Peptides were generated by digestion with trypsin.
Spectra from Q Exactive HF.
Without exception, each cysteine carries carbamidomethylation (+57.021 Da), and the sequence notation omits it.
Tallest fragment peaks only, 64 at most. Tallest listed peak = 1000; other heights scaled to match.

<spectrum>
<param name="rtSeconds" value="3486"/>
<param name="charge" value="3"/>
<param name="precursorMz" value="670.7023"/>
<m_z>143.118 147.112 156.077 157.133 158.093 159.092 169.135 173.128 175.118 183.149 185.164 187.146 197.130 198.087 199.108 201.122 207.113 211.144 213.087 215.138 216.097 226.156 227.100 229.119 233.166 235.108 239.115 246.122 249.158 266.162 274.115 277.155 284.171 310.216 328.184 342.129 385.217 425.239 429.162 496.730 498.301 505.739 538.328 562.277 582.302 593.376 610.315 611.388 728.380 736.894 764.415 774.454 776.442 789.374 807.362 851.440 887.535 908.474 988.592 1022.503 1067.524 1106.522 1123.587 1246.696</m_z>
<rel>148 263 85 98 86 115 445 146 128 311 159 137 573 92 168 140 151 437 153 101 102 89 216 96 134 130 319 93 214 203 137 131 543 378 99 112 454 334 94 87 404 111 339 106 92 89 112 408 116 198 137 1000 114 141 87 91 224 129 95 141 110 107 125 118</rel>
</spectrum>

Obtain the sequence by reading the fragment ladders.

Precursor record: m/z 670.7023 | charge 3+ | neutral mass 2009.085 Da.

Reading from the C-terminal end, the y series starts at water plus a proton (19.018):
y1 147.112: +128.094 = K
y2 284.171: +137.059 = H
y3 385.217: +101.046 = T
y4 498.301: +113.084 = L/I
y5 611.388: +113.087 = L/I
y6 774.454: +163.066 = Y
y7 887.535: +113.081 = L/I
y8 988.592: +101.057 = T
y? 1246.696: +258.104 = possibly E + E
The last y ion falls 763.40 short of MH+, which corresponds to an open gap

b series read N-terminus first; origin at a proton (1.007):
b2 211.144: +210.137 = a gap that fits L/I + P (order open)
b3 310.216: +99.072 = V
b5 538.328: +228.112 = a gap that fits D + L/I, or E + V, or M + P (order open)
b7 764.415: +226.087 = a gap that fits E + P (order open)
b8 851.440: +87.025 = S
b9 908.474: +57.034 = G
b10 1022.503: +114.029 = N

The steps fix [210.137 Da]V[228.112 Da][226.087 Da]SGNTLYLLTHK, where a mass stands for residues that they leave open. L stands for leucine or isoleucine, which have the same mass.

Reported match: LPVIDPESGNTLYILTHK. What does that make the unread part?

LP weighs 210.137, for the gap of 210.137.
ID weighs 228.111, for the gap of 228.112.
PE weighs 226.095, for the gap of 226.087.
Total: 2009.083 Da calculated, 2009.085 Da from the precursor.

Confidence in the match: confident
Assignments: 147.112 y1, 284.171 y2, 385.217 y3, 498.301 y4, 611.388 y5, 774.454 y6, 887.535 y7, 988.592 y8, 1246.696 y11, 736.894 y13 2+, 211.144 b2, 310.216 b3, 538.328 b5, 764.415 b7, 851.440 b8, 908.474 b9, 1022.503 b10, 266.162 y2-H2O, 593.376 y5-H2O, 728.380 y13-NH3 2+, 1106.522 b11-NH3, 183.149 a2, 169.135 internal-PV-CO, 187.146 internal-TL-CO, 197.130 internal-PV, 198.087 internal-NT-H2O, 201.122 internal-ID-CO, 213.087 internal-DP, 215.138 internal-TL, 216.097 internal-NT, 229.119 internal-ID, 239.115 internal-TH, 249.158 internal-LY-CO, 277.155 internal-LY, 328.184 internal-VID, 342.129 internal-DPE, 425.239 internal-PVID, 429.162 internal-DPES